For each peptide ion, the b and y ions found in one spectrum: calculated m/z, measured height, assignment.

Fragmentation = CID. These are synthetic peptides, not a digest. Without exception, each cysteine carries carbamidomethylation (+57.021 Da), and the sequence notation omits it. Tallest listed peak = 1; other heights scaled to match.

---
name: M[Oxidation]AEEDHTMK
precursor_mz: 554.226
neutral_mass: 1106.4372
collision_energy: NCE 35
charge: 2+
masses: [219.080,258.634,278.153,316.147,348.122,365.129,379.201,415.653,445.190,477.165,480.708,481.173,516.260,592.192,631.287,729.251,760.329,830.299,889.372,960.409,961.339]
heights: [0.30,0.02,0.15,0.01,0.28,0.01,0.32,0.04,0.19,0.22,0.07,0.07,0.44,0.23,0.35,0.22,0.88,0.19,1.00,0.24,0.53]
label: ["b2","y4^2","y2","y5^2","b3","b6^2","y3","b7^2","y7^2","b4","y8^2","b8^2","y4","b5","y5","b6","y6","b7","y7","y8","b8"]

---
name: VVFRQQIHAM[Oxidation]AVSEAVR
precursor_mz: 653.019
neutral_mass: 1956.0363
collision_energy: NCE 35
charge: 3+
masses: [199.144,274.187,281.153,315.690,330.687,345.224,346.213,366.206,436.261,474.267,475.242,502.314,504.791,540.309,543.772,561.299,600.314,613.827,630.372,649.345,660.367,698.880,728.372,731.405,758.431,806.423,842.435,871.515,878.440,879.957,891.970,929.491,949.477,1008.574,1079.611,1086.536,1199.620,1226.646,1483.784]
heights: [0.10,0.07,0.03,0.08,0.09,0.26,0.07,0.12,0.14,0.17,0.25,0.17,0.82,0.74,0.36,0.77,0.74,0.60,1.00,0.02,0.38,0.46,0.13,0.52,0.63,0.20,0.47,0.81,0.61,0.76,0.52,0.26,0.40,0.45,0.10,0.12,0.01,0.01,0.02]
label: ["b2","y2","y5^2","b5^2","y6^2","y3","b3","y7^2","b7^2","y4","y9^2","b4","b8^2","b9^2","y10^2","y5","y11^2","b10^2","b5","b11^2","y6","b12^2","y13^2","y7","b6","y14^2","b15^2","b7","y8","y15^2","b16^2","y16^2","y9","b8","b9","y10","y11","b10","b13"]

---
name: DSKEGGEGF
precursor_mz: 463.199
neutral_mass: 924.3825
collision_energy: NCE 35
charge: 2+
masses: [166.086,203.066,223.108,259.116,287.627,331.161,352.148,352.150,380.659,405.685,409.172,460.204,466.193,517.225,574.247,595.236,703.289,723.331,760.311,810.363]
heights: [0.63,0.31,0.76,0.01,0.02,0.18,0.07,0.07,0.24,0.21,0.20,0.01,0.01,0.14,0.12,0.50,0.78,1.00,0.75,0.01]
label: ["y1","b2","y2","b5^2","b6^2","b3","b7^2","y3","b8^2","y8^2","y4","b4","y5","b5","b6","y6","b7","y7","b8","y8"]

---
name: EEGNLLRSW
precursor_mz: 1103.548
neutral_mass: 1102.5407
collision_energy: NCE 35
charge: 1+
masses: [316.114,430.157,448.230,543.241,561.314,656.325,674.398,788.441,812.426,845.463,899.458,974.505]
heights: [0.01,0.01,0.02,0.02,0.03,0.02,0.04,0.06,0.23,1.00,0.21,0.51]
label: ["b3","b4","y3","b5","y4","b6","y5","y6","b7","y7","b8","y8"]

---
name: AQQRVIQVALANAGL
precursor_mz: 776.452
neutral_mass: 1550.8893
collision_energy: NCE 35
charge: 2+
masses: [260.160,328.162,374.203,445.241,462.275,484.263,497.793,558.325,583.331,589.854,629.362,646.875,676.904,682.394,696.415,710.905,728.430,824.474,856.489,923.542,969.573,994.579,1068.641,1107.663,1178.700,1224.742,1292.743,1352.801,1363.781,1420.802]
heights: [0.01,0.01,0.06,0.08,0.01,0.02,0.07,0.11,0.04,0.10,0.17,0.19,0.02,1.00,0.13,0.14,0.06,0.09,0.08,0.34,0.02,0.26,0.01,0.30,0.24,0.01,0.02,0.01,0.01,0.01]
label: ["y3","b3","y4","y5","b8^2","b4","b9^2","y6","b5","b11^2","y7","b12^2","y13^2","b13^2","b6","b14^2","y8","b7","y9","b8","y10","b9","y11","b10","b11","y12","b12","y13","b13","b14"]

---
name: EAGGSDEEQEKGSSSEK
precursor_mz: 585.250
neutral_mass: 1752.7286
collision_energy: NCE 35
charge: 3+
masses: [201.087,225.613,258.108,269.129,276.155,315.130,361.688,363.187,402.162,426.209,450.219,490.238,517.189,537.251,554.759,594.273,619.281,646.231,652.766,676.794,720.310,722.368,739.797,748.821,775.274,777.332,804.319,812.850,851.411,979.469,1032.375,1160.470,1478.588]
heights: [0.08,0.06,0.03,0.08,0.09,0.02,0.27,0.03,0.03,0.15,0.07,0.25,0.10,0.08,0.32,0.15,0.27,0.03,0.12,1.00,0.74,0.07,0.10,0.08,0.07,0.56,0.18,0.13,0.09,0.02,0.04,0.01,0.01]
label: ["b2","y4^2","b3","y5^2","y2","b4","y7^2","y3","b5","y8^2","y4","y9^2","b6","y5","y10^2","y6","y11^2","b7","b13^2","y12^2","y13^2","y7","b15^2","y14^2","b8","y15^2","b16^2","y16^2","y8","y9","b10","b11","b15"]

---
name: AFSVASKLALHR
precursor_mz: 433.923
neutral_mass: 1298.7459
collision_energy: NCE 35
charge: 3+
masses: [156.593,175.119,213.135,219.113,248.653,305.195,306.145,312.178,346.192,369.243,402.734,405.213,412.759,425.262,448.277,476.250,494.795,496.299,497.811,541.327,563.282,563.324,609.383,614.862,691.377,737.478,804.461,824.510,875.499,895.547,988.583]
heights: [0.01,0.01,0.01,0.07,0.01,0.01,0.02,0.02,0.01,0.01,0.01,0.01,0.03,0.03,0.13,0.01,0.01,0.02,0.07,1.00,0.01,0.01,0.01,0.06,0.01,0.01,0.01,0.01,0.01,0.01,0.01]
label: ["y2^2","y1","y3^2","b2","y4^2","y5^2","b3","y2","b7^2","y6^2","b8^2","b4","y7^2","y3","y8^2","b5","b10^2","y4","y9^2","y10^2","b6","b11^2","y5","y11^2","b7","y6","b8","y7","b9","y8","b10"]

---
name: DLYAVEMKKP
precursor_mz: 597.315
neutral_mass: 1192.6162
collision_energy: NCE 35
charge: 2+
masses: [229.118,244.166,366.210,372.261,392.182,401.728,463.219,475.736,483.260,503.301,539.784,539.802,562.287,632.344,691.330,731.412,802.449,822.370,950.465,965.512,1078.560,1078.597]
heights: [0.08,0.08,0.03,0.03,0.12,0.02,0.15,0.06,0.26,0.10,0.57,0.57,0.23,0.10,1.00,0.18,0.21,0.18,0.08,0.10,0.50,0.50]
label: ["b2","y2","y6^2","y3","b3","y7^2","b4","b8^2","y8^2","y4","b9^2","y9^2","b5","y5","b6","y6","y7","b7","b8","y8","b9","y9"]

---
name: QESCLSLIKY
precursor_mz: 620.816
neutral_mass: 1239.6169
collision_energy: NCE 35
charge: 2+
masses: [182.081,258.108,310.176,312.192,345.140,423.260,448.749,492.265,505.171,530.279,536.344,623.376,705.287,736.460,818.371,896.491,931.455,983.523,1059.550,1112.566]
heights: [0.07,0.07,1.00,0.01,0.05,0.24,0.02,0.06,0.02,0.23,0.27,0.01,0.03,0.14,0.07,0.11,0.41,0.27,0.05,0.02]
label: ["y1","b2","y2","y5^2","b3","y3","y7^2","y8^2","b4","b9^2","y4","y5","b6","y6","b7","y7","b8","y8","b9","y9"]

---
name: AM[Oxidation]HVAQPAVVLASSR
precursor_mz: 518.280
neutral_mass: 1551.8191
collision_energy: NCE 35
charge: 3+
masses: [175.095,175.119,210.614,219.080,228.107,262.151,267.156,316.690,327.655,349.183,356.139,366.224,376.181,411.700,420.220,450.269,455.207,461.234,510.768,514.298,526.244,533.304,549.817,567.310,599.351,602.829,632.373,646.345,654.303,667.881,689.861,731.441,741.398,751.356,802.478,822.393,899.531,921.461,1020.530,1098.627,1133.614]
heights: [0.02,0.02,0.01,0.01,0.01,0.11,0.04,0.09,0.03,0.34,0.01,0.05,0.02,0.39,0.67,0.20,0.01,0.71,0.78,0.01,0.01,0.42,0.01,1.00,0.01,0.62,0.40,0.20,0.09,0.01,0.03,0.22,0.01,0.01,0.01,0.07,0.02,0.10,0.04,0.01,0.01]
label: ["y3^2","y1","y4^2","b2","b4^2","y2","y5^2","y6^2","b6^2","y3","b3","y7^2","b7^2","b8^2","y4","y9^2","b4","b9^2","b10^2","y10^2","b5","y5","y11^2","b11^2","y12^2","b12^2","y6","b13^2","b6","y13^2","b14^2","y7","y14^2","b7","y8","b8","y9","b9","b10","y11","b11"]

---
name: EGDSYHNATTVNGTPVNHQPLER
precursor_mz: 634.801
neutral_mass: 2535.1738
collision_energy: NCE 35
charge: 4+
masses: [187.071,209.126,260.477,298.491,302.098,304.162,321.682,345.130,363.865,389.130,390.212,397.547,402.151,417.246,447.233,454.569,487.592,488.194,496.767,514.298,521.274,545.294,552.194,554.957,578.636,595.817,616.650,624.328,642.357,645.273,673.784,681.350,689.253,707.319,716.691,724.308,730.884,745.702,772.834,779.416,781.408,784.044,803.051,831.932,867.450,874.333,879.390,893.459,924.472,947.919,975.380,992.527,993.001,1060.475,1076.428,1089.580,1175.496,1175.562]
heights: [0.01,0.01,0.01,0.01,0.01,0.01,0.01,0.01,0.02,0.02,0.01,0.01,0.01,0.01,0.01,0.02,0.05,0.10,0.02,0.02,0.20,0.24,0.01,0.02,0.02,0.09,0.21,0.31,0.01,0.01,0.05,1.00,0.01,0.02,0.01,0.02,0.18,0.02,0.07,0.01,0.17,0.01,0.01,0.05,0.01,0.01,0.01,0.01,0.01,0.01,0.01,0.01,0.01,0.01,0.01,0.01,0.01,0.01]
label: ["b2","y3^2","y6^3","y7^3","b3","y2","y5^2","b6^2","y9^3","b4","y6^2","y10^3","b7^2","y3","y7^2","y12^3","y13^3","b9^2","y8^2","y4","y14^3","y9^2","b5","y15^3","y16^3","y10^2","y17^3","y11^2","y5","b12^2","b13^2","y12^2","b6","b20^3","y19^3","b14^2","y13^2","y20^3","b15^2","y6","y14^2","y21^3","y22^3","y15^2","y16^2","b8","b17^2","y7","y17^2","b18^2","b9","y8","y18^2","b20^2","b10","y9","b11","y21^2"]

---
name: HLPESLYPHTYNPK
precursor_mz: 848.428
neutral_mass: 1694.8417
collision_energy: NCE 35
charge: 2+
masses: [244.166,251.150,358.208,428.719,469.243,510.251,521.272,537.772,564.278,588.296,610.309,622.320,669.828,677.362,723.357,726.849,759.378,775.375,840.425,856.431,937.478,1019.495,1074.537,1132.579,1175.584,1338.648,1348.653,1445.706,1549.743]
heights: [0.01,0.08,0.01,0.02,0.01,0.01,0.03,0.03,0.04,0.03,0.02,0.02,0.01,0.06,0.42,0.30,0.02,0.05,0.15,0.21,0.04,0.14,0.05,0.04,0.01,0.01,0.02,1.00,0.02]
label: ["y2","b2","y3","y7^2","b8^2","y8^2","y4","b9^2","b5","b10^2","y10^2","y5","b11^2","b6","y12^2","b12^2","y6","b13^2","b7","y7","b8","y8","b9","y9","b10","b11","y11","y12","b13"]

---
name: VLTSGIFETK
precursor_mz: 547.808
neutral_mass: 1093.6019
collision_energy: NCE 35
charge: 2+
masses: [213.160,248.160,314.207,347.692,377.203,391.208,401.239,441.732,458.261,498.274,524.271,571.345,637.356,694.377,718.413,781.409,847.456,882.457,948.504,995.541]
heights: [0.22,0.05,0.09,0.01,0.04,0.01,0.02,0.11,0.02,0.02,0.12,0.04,0.03,0.12,0.02,0.16,0.04,1.00,0.02,0.02]
label: ["b2","y2","b3","y6^2","y3","y7^2","b4","y8^2","b5","y9^2","y4","b6","y5","y6","b7","y7","b8","y8","b9","y9"]

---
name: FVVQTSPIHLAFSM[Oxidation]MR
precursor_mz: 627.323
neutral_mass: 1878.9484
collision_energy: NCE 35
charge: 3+
masses: [175.119,227.101,247.144,270.617,306.159,344.151,346.213,436.212,453.195,474.271,504.741,505.277,540.227,561.819,575.319,597.338,609.810,653.326,662.351,670.872,687.295,703.850,714.388,758.332,759.404,767.879,787.905,817.413,853.426,866.947,871.416,872.488,1008.475,1009.547,1121.559,1122.631,1193.668,1218.612,1305.644]
heights: [0.01,0.01,0.14,0.01,0.01,0.01,0.06,0.01,0.02,0.04,0.01,0.07,0.06,0.06,0.06,0.12,0.26,0.22,0.02,0.02,0.10,0.47,0.08,0.08,0.20,0.42,0.01,1.00,0.01,0.04,0.03,0.01,0.01,0.01,0.01,0.01,0.01,0.01,0.01]
label: ["y1","y3^2","b2","y4^2","y2","y5^2","b3","y7^2","y3","b4","y8^2","b9^2","y4","b10^2","b5","b11^2","y10^2","y11^2","b6","b12^2","y5","y12^2","b13^2","y6","b7","y13^2","b14^2","y14^2","b15^2","y15^2","y7","b8","y8","b9","y9","b10","b11","y10","y11"]